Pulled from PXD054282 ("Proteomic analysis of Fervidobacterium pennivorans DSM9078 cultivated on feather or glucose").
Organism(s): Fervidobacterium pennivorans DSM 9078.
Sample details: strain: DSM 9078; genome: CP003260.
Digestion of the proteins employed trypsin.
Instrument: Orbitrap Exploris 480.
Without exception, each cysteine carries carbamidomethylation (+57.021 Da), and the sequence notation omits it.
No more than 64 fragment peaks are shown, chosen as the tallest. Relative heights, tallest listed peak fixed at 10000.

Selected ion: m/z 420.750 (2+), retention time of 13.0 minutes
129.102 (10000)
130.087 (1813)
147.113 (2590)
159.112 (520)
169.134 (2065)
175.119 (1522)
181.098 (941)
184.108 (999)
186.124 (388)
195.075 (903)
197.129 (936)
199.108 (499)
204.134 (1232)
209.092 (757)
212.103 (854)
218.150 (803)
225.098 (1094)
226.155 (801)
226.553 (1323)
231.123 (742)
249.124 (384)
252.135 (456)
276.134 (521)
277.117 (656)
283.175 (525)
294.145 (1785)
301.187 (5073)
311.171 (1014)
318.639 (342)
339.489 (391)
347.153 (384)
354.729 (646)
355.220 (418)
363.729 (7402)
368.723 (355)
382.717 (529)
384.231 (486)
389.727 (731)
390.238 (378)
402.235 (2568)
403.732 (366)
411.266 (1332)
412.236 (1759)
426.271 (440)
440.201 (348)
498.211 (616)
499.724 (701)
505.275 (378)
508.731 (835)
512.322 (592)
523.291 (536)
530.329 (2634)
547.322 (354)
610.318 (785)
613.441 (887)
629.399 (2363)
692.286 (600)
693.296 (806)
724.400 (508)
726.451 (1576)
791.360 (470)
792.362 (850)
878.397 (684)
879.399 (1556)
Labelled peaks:
y1 +K	147.113
y2 +G	204.134
y3 +P	301.187
y4 +T	402.235
y5 +K	530.329
y6 +V	629.399
y7 +P	726.451
y7(2+)	363.729
b2 +NP	212.103
b3 +V	311.171
y1-18	129.102
y1-17	130.087
y2-18	186.124
y5-18	512.322
y7-17(2+)	355.220
b2-17	195.075
b3-17	294.145
b5-17	523.291
a2	184.108
a3	283.175
precursor-17(2+)	412.236
internal PV-28	169.134
internal TP-18	181.098
internal PV	197.129
internal TP	199.108
internal PVKT	426.271
Best match: NPVKTPGK
Est. probability: 99%
Other possibilities: none in contention
Modified residues: none; Backbone bonds with an ion: 7 of 7; From protein: ABC-type dipeptide transport system, periplasmic component (Ferpe_1462, H9UDD8); Residues: 419-426; Taxon: Fervidobacterium pennivorans; Observed mass: 839.485 Da